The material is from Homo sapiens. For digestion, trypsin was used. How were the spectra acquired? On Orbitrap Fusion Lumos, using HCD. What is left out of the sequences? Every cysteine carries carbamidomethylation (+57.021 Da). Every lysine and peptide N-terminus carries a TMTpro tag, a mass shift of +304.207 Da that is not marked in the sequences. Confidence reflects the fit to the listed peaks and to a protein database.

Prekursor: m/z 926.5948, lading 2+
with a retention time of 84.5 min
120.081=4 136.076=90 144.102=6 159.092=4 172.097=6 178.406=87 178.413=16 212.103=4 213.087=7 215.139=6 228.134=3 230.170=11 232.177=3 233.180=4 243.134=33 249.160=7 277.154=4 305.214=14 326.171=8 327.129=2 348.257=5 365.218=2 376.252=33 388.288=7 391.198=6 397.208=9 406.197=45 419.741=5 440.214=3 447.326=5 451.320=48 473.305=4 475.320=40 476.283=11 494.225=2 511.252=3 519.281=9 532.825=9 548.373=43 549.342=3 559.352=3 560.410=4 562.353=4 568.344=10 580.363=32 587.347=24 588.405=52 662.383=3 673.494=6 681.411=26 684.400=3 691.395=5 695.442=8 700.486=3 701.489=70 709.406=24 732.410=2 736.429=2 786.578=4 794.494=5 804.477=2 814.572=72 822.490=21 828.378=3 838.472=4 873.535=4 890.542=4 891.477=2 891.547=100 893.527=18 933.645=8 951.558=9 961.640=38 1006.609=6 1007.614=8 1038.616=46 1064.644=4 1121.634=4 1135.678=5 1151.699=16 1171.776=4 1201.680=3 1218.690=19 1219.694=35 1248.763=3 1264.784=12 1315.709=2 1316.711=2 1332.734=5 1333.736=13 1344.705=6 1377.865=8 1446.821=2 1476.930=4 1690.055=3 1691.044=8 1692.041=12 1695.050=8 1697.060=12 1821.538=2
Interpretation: AVLLLFPITEK
Match confidence: 0.99
Mods: only the fixed ones
Formula: C77[13C]14H152N14[15N]4O21
Precursor mass error: +1.1 ppm
Protein: Ubiquitin carboxyl-terminal hydrolase isozyme L3 (UCHL3, P15374)
Position in protein: 51-61
Taxon: Homo sapiens
Peak labels: 451.320 [y1], 580.363 [y2], 681.411 [y3], 794.494 [y4], 891.547 [y5], 1038.616 [y6], 1151.699 [y7], 1264.784 [y8], 1377.865 [y9], 1476.930 [y10], 376.252 [b1], 475.320 [b2], 588.405 [b3], 701.489 [b4], 814.572 [b5], 961.640 [b6], 1171.776 [b8], 562.353 [y2-H2O], 873.535 [y5-H2O], 348.257 [a1], 447.326 [a2], 560.410 [a3], 673.494 [a4], 786.578 [a5], 933.645 [a6], 215.139 [int(IT)], 120.081 [imm. F], 305.214 [intact tag]